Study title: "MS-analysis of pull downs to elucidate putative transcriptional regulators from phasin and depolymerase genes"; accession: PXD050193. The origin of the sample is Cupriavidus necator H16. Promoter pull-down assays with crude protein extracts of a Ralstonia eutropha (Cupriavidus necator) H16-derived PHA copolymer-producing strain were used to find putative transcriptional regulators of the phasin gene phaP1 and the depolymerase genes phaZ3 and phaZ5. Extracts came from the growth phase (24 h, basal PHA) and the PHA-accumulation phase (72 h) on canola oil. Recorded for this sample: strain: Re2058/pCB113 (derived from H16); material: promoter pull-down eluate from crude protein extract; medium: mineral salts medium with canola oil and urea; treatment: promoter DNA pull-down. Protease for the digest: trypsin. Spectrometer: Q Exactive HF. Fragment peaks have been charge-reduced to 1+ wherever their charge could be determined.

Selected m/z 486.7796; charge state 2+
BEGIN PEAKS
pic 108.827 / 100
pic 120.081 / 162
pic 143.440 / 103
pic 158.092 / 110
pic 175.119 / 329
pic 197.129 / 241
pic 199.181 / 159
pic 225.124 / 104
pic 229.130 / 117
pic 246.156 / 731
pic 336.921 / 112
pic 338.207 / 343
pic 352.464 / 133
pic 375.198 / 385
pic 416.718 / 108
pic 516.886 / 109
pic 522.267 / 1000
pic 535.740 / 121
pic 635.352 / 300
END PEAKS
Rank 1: (pyro)-QILLFEAR
How sure: confident
Error: +0.6 ppm
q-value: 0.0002
Protein match: Transcription termination/antitermination protein NusA (nusA, Q0K9B8)
Taxon: Cupriavidus necator
Observed mass: 971.545 Da
Stretches of unproven order: Q1-I2
Peak assignments: 120.081 = imm F | 158.092 = y1-NH3 | 175.119 = y1 | 197.129 = a2 | 225.124 = b2 | 229.130 = y2-NH3 | 246.156 = y2 | 338.207 = b3 | 375.198 = y3 | 522.267 = y4 | 635.352 = y5